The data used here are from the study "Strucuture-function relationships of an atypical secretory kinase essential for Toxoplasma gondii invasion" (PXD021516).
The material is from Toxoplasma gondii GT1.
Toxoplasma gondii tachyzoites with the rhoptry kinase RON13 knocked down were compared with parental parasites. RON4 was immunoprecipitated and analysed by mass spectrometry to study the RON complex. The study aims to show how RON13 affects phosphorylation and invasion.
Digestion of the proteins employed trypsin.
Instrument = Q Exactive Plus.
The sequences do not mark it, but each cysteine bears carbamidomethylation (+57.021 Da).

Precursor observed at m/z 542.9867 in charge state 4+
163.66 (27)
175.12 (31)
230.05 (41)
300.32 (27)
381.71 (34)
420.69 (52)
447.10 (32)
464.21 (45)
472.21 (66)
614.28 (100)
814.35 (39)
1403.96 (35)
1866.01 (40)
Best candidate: TDSHTSGDSEKPSPEAACHR
Confidence: 0.90
Mods: only the fixed ones
Calculated monoisotopic mass: 2167.9189 Da
Intensity explained: 59%
Bonds covered: 6 of 19
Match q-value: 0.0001
Taxon: Toxoplasma gondii
Precursor neutral mass: 2167.918 Da
Residues whose order the peaks leave open: T1-T5, S6-P12, P14-E15, C18-H19
Annotation: 175.12 = y1; 420.69 = y7^2; 464.21 = y8^2; 472.21 = y3; 614.28 = y5; 814.35 = y15^2